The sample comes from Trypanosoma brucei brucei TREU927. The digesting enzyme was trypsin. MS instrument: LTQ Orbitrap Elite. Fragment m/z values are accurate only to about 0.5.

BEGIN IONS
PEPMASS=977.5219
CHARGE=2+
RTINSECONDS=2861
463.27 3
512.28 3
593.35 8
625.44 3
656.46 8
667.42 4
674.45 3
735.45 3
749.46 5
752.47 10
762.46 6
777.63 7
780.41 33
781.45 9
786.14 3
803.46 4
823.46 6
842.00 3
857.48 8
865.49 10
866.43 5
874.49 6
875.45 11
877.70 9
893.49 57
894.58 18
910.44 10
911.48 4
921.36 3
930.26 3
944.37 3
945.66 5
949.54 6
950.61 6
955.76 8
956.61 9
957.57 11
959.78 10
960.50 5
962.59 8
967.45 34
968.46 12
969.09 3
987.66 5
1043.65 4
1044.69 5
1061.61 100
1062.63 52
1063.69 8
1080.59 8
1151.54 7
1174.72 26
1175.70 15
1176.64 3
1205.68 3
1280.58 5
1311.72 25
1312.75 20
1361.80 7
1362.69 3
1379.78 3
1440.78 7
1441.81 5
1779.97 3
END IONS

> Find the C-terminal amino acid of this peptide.
Arginine, symbol R.

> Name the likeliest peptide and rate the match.
LSAELEHISPQGVTAFVR (very strong, 99%)

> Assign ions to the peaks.
y5 = 593.35, b6-H2O = 625.44, y12^2 = 656.46, y6-H2O = 674.45, y7 = 749.46, a7 = 752.47, b7-H2O = 762.46, y14^2 = 777.63, b7 = 780.41, b7 iso1 = 781.45, y15^2 = 842.00, a8 = 865.49, b8-H2O = 875.45, y16^2 or y8 = 877.70, b8 = 893.49, b8 iso1 = 894.58, y9-H2O = 956.61, y9-NH3 = 957.57, b9-H2O = 962.59, y10-H2O = 1043.65, y10 = 1061.61, y10 iso1 = 1062.63, y11 = 1174.72, y11 iso1 = 1175.70, b11 = 1205.68, y12 = 1311.72, y12 iso1 = 1312.75, b13 = 1361.80, b13 iso1 = 1362.69, y13 = 1440.78, y13 iso1 = 1441.81, b17 = 1779.97

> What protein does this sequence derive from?
RNA-editing substrate-binding complex 6 protein domain-containing protein (Tb11.02.5390, Q384R6), residues 392 to 409.

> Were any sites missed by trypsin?
Missed cleavages: none.